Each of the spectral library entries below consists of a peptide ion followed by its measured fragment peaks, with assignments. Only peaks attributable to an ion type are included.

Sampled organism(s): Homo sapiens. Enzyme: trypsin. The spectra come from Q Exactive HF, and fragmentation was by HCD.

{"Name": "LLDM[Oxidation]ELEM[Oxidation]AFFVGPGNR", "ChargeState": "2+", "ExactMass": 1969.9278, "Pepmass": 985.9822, "moz": [175.120, 199.181, 263.072, 342.205, 390.170, 443.239, 483.231, 500.260, 505.198, 554.285, 590.286, 599.329, 618.286, 746.399, 893.468, 964.503, 1111.545, 1240.590, 1353.660], "rel": [117, 82, 85, 97, 60, 270, 76, 999, 122, 57, 65, 308, 132, 395, 274, 251, 166, 231, 117], "ion": ["y1", "a2", "DM[Oxidation] internal", "b3", "M[Oxidation]EL internal", "y4", "y5-NH3", "y5", "LDM[Oxidation]E internal", "b5-CH4SO", "a5", "y6", "b5", "y7", "y8", "y9", "y10", "y11", "y12"]}
Match probability: 99%